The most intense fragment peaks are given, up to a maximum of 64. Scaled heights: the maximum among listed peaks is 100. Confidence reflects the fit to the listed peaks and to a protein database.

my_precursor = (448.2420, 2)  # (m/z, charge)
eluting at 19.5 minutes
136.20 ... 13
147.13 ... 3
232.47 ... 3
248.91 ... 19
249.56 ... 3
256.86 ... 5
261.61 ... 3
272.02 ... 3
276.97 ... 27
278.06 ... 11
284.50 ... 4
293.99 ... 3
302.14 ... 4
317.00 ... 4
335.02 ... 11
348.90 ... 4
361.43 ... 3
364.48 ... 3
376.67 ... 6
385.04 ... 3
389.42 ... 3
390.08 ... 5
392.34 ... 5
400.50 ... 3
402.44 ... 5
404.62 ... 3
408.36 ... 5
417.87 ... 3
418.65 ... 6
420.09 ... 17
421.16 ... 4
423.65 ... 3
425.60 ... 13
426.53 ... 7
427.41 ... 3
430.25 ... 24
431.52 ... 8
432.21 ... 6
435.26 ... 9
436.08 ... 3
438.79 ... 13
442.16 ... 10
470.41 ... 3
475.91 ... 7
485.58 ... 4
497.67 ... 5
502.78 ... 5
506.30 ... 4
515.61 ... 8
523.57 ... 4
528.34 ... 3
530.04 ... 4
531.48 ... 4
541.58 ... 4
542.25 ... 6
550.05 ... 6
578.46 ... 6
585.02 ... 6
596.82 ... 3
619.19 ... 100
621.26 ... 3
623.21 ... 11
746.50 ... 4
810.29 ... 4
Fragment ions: y1 at 147.13, y4 at 506.30, y5 at 619.19, b2 at 276.97
Likeliest peptide: YLIEETK
Chance of being right: 60%

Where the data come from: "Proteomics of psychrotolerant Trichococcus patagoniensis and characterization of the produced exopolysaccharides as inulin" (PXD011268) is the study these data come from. The specimen is from Trichococcus patagoniensis. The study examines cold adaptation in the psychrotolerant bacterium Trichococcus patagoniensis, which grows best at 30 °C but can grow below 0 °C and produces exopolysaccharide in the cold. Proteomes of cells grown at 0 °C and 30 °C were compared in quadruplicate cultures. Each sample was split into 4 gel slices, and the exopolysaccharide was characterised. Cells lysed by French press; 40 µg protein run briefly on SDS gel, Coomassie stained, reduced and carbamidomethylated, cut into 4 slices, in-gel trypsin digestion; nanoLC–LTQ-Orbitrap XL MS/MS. Sample details: strain: DSM 18806T; material: cells; treatment: growth at 30 °C; extract: French press lysate, in-gel tryptic digest; fraction: gel slice d. The peptides come from proteins digested with trypsin. Fragmentation was carried out by CID. MS2 resolution: low (0.5 m/z tolerance).